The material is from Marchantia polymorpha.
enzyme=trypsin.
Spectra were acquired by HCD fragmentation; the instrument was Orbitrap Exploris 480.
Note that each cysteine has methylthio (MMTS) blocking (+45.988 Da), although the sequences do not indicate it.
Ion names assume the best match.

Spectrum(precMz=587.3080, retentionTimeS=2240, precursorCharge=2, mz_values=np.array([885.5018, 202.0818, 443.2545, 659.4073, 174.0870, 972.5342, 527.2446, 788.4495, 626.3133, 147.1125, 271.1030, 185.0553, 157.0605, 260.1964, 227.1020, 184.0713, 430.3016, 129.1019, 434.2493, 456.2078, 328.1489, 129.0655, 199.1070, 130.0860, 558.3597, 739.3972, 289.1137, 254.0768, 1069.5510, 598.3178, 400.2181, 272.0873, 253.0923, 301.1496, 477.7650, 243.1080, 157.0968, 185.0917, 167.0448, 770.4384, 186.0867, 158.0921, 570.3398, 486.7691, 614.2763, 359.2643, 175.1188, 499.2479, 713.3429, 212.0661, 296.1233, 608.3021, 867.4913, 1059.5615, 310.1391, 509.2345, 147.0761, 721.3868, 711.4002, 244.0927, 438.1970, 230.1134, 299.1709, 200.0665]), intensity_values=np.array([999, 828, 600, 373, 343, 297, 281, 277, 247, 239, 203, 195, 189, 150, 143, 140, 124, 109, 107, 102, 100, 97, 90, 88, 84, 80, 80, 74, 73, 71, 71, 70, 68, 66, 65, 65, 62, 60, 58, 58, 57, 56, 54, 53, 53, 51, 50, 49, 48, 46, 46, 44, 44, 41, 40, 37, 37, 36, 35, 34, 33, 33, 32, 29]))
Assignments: {"y1-H2O": 129.1019, "y1-NH3": 130.0860, "y1": 147.1125, "int(SP-CO)": 157.0968, "a2": 174.0870, "b2-H2O": 184.0713, "b2-NH3": 185.0553, "int(SP)": 185.0917, "int(PE-CO)": 199.1070, "b2": 202.0818, "int(PE)": 227.1020, "int(TQ)": 230.1134, "y2": 260.1964, "b3-H2O": 271.1030, "b3-NH3": 272.0873, "b3": 289.1137, "int(QAV)": 299.1709, "int(TQA)": 301.1496, "int(PET-H2O)": 310.1391, "int(PET)": 328.1489, "y3": 359.2643, "int(TQAV)": 400.2181, "y4": 430.3016, "y8-H2O++": 434.2493, "y8++": 443.2545, "int(PETQ)": 456.2078, "y9-H2O++": 477.7650, "y9++": 486.7691, "int(PETQA)": 527.2446, "y5": 558.3597, "int(PETQAV)": 626.3133, "y6": 659.4073, "y7-H2O": 770.4384, "y7": 788.4495, "y8-H2O": 867.4913, "y8": 885.5018, "y9": 972.5342, "y10": 1059.5615}
Top hit: NSSPETQAVLK (very high)
Modifications: none
Chemical formula: C49H84N14O19
Monoisotopic mass: 1172.6037 Da
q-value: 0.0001
Taxon: Marchantia polymorpha
Order not fixed by the main ion series: none